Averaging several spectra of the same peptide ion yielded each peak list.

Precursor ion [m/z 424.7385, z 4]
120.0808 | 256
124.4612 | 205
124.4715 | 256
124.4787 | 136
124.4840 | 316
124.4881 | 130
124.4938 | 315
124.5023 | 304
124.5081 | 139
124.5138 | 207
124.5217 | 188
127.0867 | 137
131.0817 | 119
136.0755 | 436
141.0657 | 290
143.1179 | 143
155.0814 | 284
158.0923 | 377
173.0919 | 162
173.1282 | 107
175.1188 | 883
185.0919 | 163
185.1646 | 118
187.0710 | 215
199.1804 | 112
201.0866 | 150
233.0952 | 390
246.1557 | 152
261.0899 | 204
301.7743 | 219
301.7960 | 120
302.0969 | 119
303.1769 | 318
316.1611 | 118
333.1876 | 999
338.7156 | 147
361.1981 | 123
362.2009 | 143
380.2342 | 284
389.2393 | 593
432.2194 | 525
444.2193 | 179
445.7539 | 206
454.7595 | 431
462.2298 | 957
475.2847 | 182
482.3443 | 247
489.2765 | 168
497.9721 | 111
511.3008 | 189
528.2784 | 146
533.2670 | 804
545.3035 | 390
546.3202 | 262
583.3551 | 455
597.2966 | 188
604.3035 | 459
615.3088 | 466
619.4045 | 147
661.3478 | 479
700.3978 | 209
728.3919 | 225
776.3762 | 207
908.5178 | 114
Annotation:
175.1188  y1
246.1557  y2
333.1876  y3
462.2298  y4
533.2670  y5
604.3035  y6
482.3443  b4
619.4045  b5
338.7156  b6++
389.2393  b7++
908.5178  b8
454.7595  b8++
511.3008  b9++
158.0923  y1-NH3
316.1611  y3-NH3
444.2193  y4-H2O
120.0808  b2-NH3++
380.2342  b7-H2O++
445.7539  b8-H2O++
173.0919  internal AE-CO
201.0866  internal AE
233.0952  internal TM
Top candidate: RVILHGTMLAAAESAR (near certain)
PTMs: none | Theoretical neutral mass: 1694.9250 Da | Matched intensity: 46% | Cleavages seen: 12 of 15 | Order taken from the database: R1-L4

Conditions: The sample originates from Escherichia coli. Peptides were fragmented with HCD.